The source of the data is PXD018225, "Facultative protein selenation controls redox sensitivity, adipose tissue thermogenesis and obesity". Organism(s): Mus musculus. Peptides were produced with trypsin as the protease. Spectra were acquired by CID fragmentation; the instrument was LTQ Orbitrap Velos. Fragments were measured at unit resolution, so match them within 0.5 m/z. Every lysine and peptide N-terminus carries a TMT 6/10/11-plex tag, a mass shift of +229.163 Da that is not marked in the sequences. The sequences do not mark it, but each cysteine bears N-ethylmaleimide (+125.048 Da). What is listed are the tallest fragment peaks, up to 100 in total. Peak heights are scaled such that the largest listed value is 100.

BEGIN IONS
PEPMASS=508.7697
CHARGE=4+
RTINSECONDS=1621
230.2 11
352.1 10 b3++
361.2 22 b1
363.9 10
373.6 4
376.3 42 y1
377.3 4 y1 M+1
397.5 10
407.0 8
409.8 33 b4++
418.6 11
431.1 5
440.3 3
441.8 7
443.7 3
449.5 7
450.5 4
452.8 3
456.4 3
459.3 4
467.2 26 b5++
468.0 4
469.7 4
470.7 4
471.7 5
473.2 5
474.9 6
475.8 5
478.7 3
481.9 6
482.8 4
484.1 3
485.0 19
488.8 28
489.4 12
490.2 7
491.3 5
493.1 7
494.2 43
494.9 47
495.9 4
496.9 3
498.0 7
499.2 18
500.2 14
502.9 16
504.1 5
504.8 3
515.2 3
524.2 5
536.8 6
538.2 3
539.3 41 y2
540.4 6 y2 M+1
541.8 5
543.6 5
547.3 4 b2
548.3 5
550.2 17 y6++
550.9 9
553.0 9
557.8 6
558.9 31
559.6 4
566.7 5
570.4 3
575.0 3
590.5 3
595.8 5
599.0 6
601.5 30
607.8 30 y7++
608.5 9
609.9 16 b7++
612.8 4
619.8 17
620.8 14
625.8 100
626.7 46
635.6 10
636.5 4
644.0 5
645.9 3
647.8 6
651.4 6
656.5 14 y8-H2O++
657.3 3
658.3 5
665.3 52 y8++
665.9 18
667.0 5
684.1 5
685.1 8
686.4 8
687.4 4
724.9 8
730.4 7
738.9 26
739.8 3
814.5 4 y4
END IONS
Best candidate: MWRDDREQFYK
Conf.: confident, 99%
PTMs: only the fixed ones
Elemental formula: C86[13C]8H140N22[15N]2O24S
Monoisotopic mass: 2031.0402 Da
Error: +4.7 ppm
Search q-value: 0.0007
Protein match: Ubiquitin-conjugating enzyme E2 G2 (Ube2g2, P60605)
Location: 143-153
Order not fixed by the main ion series: R6-E7, Q8-F9